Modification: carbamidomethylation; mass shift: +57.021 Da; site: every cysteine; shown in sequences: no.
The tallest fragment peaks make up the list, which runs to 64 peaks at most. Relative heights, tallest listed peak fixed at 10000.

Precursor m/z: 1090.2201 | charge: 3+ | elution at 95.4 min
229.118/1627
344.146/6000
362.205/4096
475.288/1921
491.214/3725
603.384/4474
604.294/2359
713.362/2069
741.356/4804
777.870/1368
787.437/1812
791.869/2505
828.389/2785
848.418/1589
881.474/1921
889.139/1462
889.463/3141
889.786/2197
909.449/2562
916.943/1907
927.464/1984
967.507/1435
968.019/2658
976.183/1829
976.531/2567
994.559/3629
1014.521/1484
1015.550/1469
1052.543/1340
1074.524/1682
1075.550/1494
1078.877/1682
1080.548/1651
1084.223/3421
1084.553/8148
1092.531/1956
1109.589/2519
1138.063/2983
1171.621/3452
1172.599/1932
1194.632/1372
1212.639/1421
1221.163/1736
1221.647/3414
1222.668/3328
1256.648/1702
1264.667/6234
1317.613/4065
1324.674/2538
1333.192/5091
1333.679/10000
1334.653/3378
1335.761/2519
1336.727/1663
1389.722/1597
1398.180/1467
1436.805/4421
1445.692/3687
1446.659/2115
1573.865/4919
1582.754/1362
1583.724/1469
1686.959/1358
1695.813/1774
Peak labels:
362.205 → y3
475.288 → y4
603.384 → y5
881.474 → y7
994.559 → y8
1109.589 → y9
1222.668 → y10
1335.761 → y11
1436.805 → y12
1573.865 → y13
787.437 → y13++
1686.959 → y14
976.531 → y16++
1171.621 → y19++
1221.163 → y20++
1264.667 → y21++
1333.192 → y22++
1389.722 → y23++
229.118 → b2
344.146 → b3
491.214 → b4
604.294 → b5
741.356 → b6
828.389 → b7
927.464 → b8
1074.524 → b9
1317.613 → b11
1445.692 → b12
1582.754 → b13
791.869 → b13++
1695.813 → b14
848.418 → b14++
916.943 → b15++
1080.548 → b18++
1138.063 → b19++
968.019 → y16-NH3++
1212.639 → y20-NH3++
1324.674 → y22-NH3++
909.449 → b8-H2O
713.362 → a6
1084.223 → precursor-H2O+++
1084.553 → precursor-NH3+++
Candidates, best first:
1. DLDFLHSVFQDQHLHTLLDLYDKINTK (very likely, 90%)
Calculated monoisotopic mass: 3267.6564 Da
Precursor mass error: -5.5 ppm
Explained intensity: 72%
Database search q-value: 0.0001
Measured neutral mass: 3267.638 Da

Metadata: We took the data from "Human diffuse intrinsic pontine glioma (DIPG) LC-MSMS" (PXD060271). Source organism: Homo sapiens. Sample details: material: cells; extract: anti-Flag immunoprecipitation. Peptides were produced with trypsin as the protease. Acquisition details: instrument Q Exactive HF, fragmentation HCD.